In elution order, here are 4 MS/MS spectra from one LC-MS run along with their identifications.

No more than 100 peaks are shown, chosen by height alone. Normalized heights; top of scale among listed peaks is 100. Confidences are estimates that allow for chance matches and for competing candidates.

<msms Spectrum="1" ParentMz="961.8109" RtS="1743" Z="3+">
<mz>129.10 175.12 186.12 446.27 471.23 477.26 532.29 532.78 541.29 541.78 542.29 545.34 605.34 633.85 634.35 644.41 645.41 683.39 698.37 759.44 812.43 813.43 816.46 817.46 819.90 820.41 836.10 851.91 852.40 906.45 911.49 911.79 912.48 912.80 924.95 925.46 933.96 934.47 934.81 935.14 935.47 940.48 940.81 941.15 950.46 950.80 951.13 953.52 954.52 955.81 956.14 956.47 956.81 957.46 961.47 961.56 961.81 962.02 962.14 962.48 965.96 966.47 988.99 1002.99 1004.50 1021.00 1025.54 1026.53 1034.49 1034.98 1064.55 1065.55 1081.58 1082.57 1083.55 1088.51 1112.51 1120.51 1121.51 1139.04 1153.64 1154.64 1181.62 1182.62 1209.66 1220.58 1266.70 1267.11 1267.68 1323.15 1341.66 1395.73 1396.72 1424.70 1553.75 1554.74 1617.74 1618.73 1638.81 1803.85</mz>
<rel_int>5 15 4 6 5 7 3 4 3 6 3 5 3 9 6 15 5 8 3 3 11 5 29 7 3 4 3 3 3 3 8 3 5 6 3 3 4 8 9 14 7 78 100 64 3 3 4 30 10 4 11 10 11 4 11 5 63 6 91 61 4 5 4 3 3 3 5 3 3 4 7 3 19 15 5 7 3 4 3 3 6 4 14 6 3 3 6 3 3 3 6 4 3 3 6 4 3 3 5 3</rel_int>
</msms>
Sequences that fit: {"AQDRIVEVNGVC(+57.02)M(+15.99)EGKQHGDVVSAIR": "secure"}
Fragment annotation: p-CH4SO 3+ 13C (940.81) | p 3+ 13C (962.14) | p-CH4SO 3+ (940.48) | p-CH4SO 3+ 13C2 (941.15) | p 3+ (961.81) | p 3+ 13C2 (962.48) | y9 (953.52) | y8 (816.46) | y10 (1081.58) | y6 (644.41) | y1 (175.12) | b11 (1181.62) | p-NH3 3+ (956.14) | b7 (812.43) | p-NH3 3+ 13C2 (956.81) | y9 13C (954.52) | p-NH3 3+ 13C (956.47) | y12 2+ (633.85) | b6 (683.39) | b8 (911.49) | y9 2+ (477.26) | y8 13C (817.46) | b10-H2O (1064.55) | a11 (1153.64) | y12 (1266.70) | b12 (1341.66) | b10 2+ (541.78) | b11 13C (1182.62) | b14-CH4SO (1553.75) | y12 2+ 13C (634.35) | y4 (446.27) | b17 2+ 13C (966.47) | y15-CH4SO (1638.81) | b9 (1025.54) | b4 (471.23) | y5 (545.34) | b7 13C (813.43) | y6 13C (645.41) | p-H2O 3+ (955.81) | b20 2+ (1120.51) | int. GK (186.12) | b17 2+ (965.96) | y13 (1395.73) | b10-H2O 2+ (532.78) | b18 2+ 13C (1034.98) | a11 13C (1154.64) | y15-CH4SO 2+ 13C (820.41) | y7 (759.44) | b18 2+ (1034.49) | y10-H2O 2+ (532.29) | b10 2+ 13C (542.29) | y15-CH4SO 2+ (819.90) | y11 (1209.66) | y15 2+ 13C (852.40) | b14 (1617.74) | b13-CH4SO (1424.70) | b14 13C (1618.73) | y15 2+ (851.91) | b9 13C (1026.53) | y10 2+ (541.29) | b10-H2O 13C (1065.55) | y11 2+ (605.34) | y13 2+ (698.37)

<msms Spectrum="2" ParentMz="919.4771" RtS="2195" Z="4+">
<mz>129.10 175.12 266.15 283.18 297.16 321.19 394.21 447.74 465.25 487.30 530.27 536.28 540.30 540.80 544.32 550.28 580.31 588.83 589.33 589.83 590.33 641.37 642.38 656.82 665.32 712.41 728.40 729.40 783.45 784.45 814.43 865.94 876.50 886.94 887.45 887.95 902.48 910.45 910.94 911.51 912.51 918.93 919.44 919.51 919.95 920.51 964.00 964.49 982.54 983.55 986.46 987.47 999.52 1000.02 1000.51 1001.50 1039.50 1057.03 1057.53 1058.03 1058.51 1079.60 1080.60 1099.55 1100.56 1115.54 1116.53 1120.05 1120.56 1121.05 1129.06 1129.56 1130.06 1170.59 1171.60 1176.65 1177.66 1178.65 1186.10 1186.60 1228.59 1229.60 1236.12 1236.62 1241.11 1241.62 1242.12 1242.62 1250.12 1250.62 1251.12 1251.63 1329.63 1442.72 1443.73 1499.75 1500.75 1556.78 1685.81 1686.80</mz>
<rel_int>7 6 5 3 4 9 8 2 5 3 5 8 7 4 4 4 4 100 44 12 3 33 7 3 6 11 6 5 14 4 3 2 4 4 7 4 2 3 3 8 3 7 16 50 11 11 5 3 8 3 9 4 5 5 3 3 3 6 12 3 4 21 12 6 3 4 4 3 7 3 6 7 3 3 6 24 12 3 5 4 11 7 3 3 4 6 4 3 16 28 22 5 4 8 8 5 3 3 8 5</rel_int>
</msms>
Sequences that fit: {"ASQSRPNSSALETLGGEKLAN(+0.98)GSLEPPAQAAPGPSKR": "secure"}
Fragment annotation: y12 2+ (588.83) | y12 2+ 13C (589.33) | y6 (641.37) | b25 2+ 13C (1250.62) | y12 (1176.65) | b25 2+ 13C2 (1251.12) | y11 (1079.60) | b25 2+ (1250.12) | y8 (783.45) | y12 13C (1177.66) | y12 2+ 13C2 (589.83) | y11 13C (1080.60) | b21 2+ 13C (1057.53) | y7 (712.41) | b12 (1228.59) | b10 (986.46) | y6 2+ (321.19) | b17 (1685.81) | y9 (911.51) | b14 (1442.72) | int. PPAQ (394.21) | y10 (982.54) | b14 13C (1443.73) | int. PPAQAA (536.28) | b12 13C (1229.60) | y11 2+ (540.30) | y6 13C (642.38) | b23 2+ 13C (1129.56) | b23-H2O 2+ 13C (1120.56) | y1 (175.12) | b11 (1099.55) | b23 2+ (1129.06) | b13 2+ (665.32) | b21 2+ (1057.03) | b25 2+ 13C3 (1251.63) | b5 (530.27) | b17 13C (1686.80) | b19 2+ (964.00) | b15 (1499.75) | int. PPA (266.15) | b20 2+ (999.52) | int. PPAQA (465.25) | b20 2+ 13C (1000.02) | b13 (1329.63) | b25-H2O 2+ (1241.11) | y8 13C (784.45) | int. PAQ (297.16) | y12-NH3 2+ (580.31) | b11 2+ (550.28) | y11 2+ 13C (540.80) | y5 (544.32) | b10 13C (987.47) | y12 2+ 13C3 (590.33) | b15 13C (1500.75) | b23 2+ 13C2 (1130.06) | b11 13C (1100.56) | y10 13C (983.55) | b23-H2O 2+ (1120.05) | b23-H2O 2+ 13C2 (1121.05) | b16 (1556.78) | b21 2+ 13C2 (1058.03) | b19 2+ 13C (964.49) | y9 13C (912.51) | y4 (487.30) | y9-NH3 2+ (447.74) | y18-H2O 2+ (865.94)

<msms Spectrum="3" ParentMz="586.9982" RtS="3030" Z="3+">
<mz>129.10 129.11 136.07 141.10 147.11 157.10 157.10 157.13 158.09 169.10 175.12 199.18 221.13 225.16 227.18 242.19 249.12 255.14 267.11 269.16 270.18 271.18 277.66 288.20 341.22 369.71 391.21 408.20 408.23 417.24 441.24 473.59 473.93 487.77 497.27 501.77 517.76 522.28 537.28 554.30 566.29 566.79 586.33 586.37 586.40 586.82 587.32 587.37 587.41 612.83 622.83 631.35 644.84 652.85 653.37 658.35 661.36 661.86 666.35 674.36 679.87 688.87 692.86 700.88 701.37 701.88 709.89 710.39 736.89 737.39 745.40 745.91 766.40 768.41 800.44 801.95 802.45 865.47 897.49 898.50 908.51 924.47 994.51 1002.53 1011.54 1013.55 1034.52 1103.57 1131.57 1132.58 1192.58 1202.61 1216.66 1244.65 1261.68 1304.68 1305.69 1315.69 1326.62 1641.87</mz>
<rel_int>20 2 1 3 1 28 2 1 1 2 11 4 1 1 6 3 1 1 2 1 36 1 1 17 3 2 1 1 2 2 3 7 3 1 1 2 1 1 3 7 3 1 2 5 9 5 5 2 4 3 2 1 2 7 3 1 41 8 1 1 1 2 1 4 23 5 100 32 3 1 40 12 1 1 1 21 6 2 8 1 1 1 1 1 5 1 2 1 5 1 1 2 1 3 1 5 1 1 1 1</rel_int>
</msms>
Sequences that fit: {"(+43.01)-LLAPPGRNPFVHELR": "secure"}
Fragment annotation: y12 2+ (709.89) | y11 2+ (661.36) | y13 2+ (745.40) | b2 (270.18) | y12 2+ 13C (710.39) | b1 (157.10) | y12-NH3 2+ (701.37) | y14 2+ (801.95) | a1 (129.10) | y2 (288.20) | y13 2+ 13C (745.91) | y1 (175.12) | y7 (897.49) | y11 2+ 13C (661.86) | y12 3+ (473.59) | y11-NH3 2+ (652.85) | y4 (554.30) | y14 2+ 13C (802.45) | y11-NH3 (1304.68) | y12-NH3 2+ 13C (701.88) | y8 (1011.54) | y12-H2O 2+ (700.88) | y12 3+ 13C (473.93) | a2 (242.19) | y10 2+ (612.83) | b3 (341.22) | y4-NH3 (537.28) | y13-NH3 2+ (736.89) | int. AP-CO (141.10) | y5 (653.37) | int. PPGR (408.23) | y3 (417.24) | int. HE (267.11) | int. AP (169.10) | b2 13C (271.18) | int. PPGRN (522.28) | y11-NH3 13C (1305.69) | y8-NH3 (994.51) | y1-NH3 (158.09) | y13-NH3 2+ 13C (737.39) | y4 2+ (277.66) | y7 13C (898.50) | y8-H2O 2+ (497.27) | y6 (800.44)

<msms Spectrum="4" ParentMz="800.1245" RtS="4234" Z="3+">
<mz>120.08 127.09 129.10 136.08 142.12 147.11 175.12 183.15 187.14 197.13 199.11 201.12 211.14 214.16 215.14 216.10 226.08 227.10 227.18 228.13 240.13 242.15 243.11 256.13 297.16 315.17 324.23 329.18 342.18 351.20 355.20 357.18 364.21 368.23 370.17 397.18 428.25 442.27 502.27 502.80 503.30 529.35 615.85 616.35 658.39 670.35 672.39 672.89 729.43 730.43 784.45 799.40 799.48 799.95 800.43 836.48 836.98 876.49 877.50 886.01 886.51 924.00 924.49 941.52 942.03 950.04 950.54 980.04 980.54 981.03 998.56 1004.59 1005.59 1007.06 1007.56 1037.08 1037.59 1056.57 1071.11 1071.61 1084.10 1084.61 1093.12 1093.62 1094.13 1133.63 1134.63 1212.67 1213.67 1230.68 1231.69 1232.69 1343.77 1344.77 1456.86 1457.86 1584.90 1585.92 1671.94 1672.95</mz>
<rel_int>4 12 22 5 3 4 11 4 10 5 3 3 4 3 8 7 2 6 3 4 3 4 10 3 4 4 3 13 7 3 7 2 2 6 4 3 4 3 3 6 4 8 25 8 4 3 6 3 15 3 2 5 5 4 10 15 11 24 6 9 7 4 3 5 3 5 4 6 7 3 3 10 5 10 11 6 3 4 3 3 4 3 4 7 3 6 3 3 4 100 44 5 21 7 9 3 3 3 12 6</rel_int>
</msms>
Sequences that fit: {"(+43.01)-ITKNQVSQLLPEKFAEQLIR": "secure"}
Fragment annotation: y10 (1230.68) | y10 13C (1231.69) | y10 2+ (615.85) | y7 (876.49) | a1 (129.10) | y11 (1343.77) | y14 2+ (836.48) | y6 (729.43) | int. SQL (329.18) | y14 (1671.94) | y17 2+ 13C (1007.56) | y14 2+ 13C (836.98) | y1 (175.12) | y17 2+ (1007.06) | y8 (1004.59) | int. NQ (243.11) | y15 2+ (886.01) | y12 (1456.86) | y10 2+ 13C (616.35) | y4 (529.35) | y11 13C (1344.77) | int. SQ (216.10) | int. NQV (342.18) | int. PEK (355.20) | y15 2+ 13C (886.51) | y7 13C (877.50) | y8 2+ (502.80) | y9 (1133.63) | y11 2+ (672.39) | b3-H2O (368.23) | y14 13C (1672.95) | int. PE (227.10) | y16-NH3 2+ (941.52) | y10 13C2 (1232.69) | y16 2+ (950.04) | y8 13C (1005.59) | y5 (658.39) | int. VSQL (428.25) | int. LP-CO (183.15) | int. QVS (315.17) | y16 2+ 13C (950.54) | imm. F (120.08) | int. QVS-H2O (297.16) | int. QL (242.15) | int. LP (211.14) | y10-NH3 (1213.67) | y8 2+ 13C (503.30) | int. QV (228.13) | int. LLP (324.23) | int. PEKF (502.27) | int. SQLL (442.27) | int. LL (227.18) | b2-H2O (240.13) | y17-NH3 2+ (998.56) | y12 13C (1457.86) | int. PE-CO (199.11) | y11 2+ 13C (672.89) | y10-H2O (1212.67) | y16-NH3 2+ 13C (942.03) | y9 13C (1134.63) | y18 2+ 13C (1071.61) | y18 2+ (1071.11) | int. QL-CO (214.16) | y6 13C (730.43) | y13-NH3 2+ (784.45) | b6 2+ (364.21)

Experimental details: Derived from Homo sapiens. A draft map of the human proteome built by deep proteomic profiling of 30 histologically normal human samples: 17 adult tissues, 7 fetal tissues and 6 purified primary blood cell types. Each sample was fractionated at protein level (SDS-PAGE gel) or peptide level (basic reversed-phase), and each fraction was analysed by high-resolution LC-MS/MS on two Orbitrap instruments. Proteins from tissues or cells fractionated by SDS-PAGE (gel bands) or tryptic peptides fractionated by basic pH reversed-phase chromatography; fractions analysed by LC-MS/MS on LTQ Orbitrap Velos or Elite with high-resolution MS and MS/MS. Conditions of this sample: clinical group: histologically normal; time: adult; material: natural killer cells; extract: basic reversed-phase peptide fractionation; method: basic reversed-phase fractionation, LTQ Orbitrap Elite; fraction: 14. The digest was prepared with trypsin. Fragmentation: HCD.